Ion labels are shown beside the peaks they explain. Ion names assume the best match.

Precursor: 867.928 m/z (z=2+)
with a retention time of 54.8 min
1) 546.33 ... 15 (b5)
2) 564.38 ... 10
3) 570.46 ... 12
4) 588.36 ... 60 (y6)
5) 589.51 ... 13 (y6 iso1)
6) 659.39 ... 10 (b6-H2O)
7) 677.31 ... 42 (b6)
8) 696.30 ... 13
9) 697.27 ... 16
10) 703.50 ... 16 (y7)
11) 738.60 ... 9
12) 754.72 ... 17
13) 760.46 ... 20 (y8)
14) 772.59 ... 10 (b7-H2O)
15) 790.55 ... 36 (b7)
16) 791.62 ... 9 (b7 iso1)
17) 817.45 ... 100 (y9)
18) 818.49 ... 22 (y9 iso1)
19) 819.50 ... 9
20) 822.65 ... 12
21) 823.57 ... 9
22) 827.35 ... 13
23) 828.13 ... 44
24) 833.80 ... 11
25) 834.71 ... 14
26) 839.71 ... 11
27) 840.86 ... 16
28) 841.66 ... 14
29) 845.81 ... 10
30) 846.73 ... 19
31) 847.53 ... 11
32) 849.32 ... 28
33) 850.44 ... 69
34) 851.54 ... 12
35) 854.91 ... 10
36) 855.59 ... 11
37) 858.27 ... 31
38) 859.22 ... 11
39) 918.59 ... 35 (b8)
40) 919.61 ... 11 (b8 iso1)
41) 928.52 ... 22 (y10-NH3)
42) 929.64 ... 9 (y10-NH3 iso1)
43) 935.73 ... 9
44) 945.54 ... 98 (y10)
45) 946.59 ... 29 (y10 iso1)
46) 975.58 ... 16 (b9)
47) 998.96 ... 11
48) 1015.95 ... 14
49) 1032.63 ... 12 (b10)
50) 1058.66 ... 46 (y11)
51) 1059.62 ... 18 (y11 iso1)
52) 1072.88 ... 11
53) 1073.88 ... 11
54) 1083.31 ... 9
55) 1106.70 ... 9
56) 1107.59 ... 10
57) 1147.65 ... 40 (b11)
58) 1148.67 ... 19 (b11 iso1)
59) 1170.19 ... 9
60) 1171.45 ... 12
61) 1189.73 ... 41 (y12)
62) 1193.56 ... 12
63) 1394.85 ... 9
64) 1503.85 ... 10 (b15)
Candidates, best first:
1. IIDGFMIQGGDPTGTGR 99%
Theoretical neutral mass: 1733.8407 Da | Cleavages seen: 8 of 16 | Neutral mass: 1733.841 Da | Order taken from the database: I1-F5, P12-T15, G16-R17

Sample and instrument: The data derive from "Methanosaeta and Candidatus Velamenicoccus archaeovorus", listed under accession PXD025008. The enzyme used for digestion was trypsin. These are CID spectra acquired on LTQ Orbitrap Velos. Fragment tolerance: 0.5 m/z.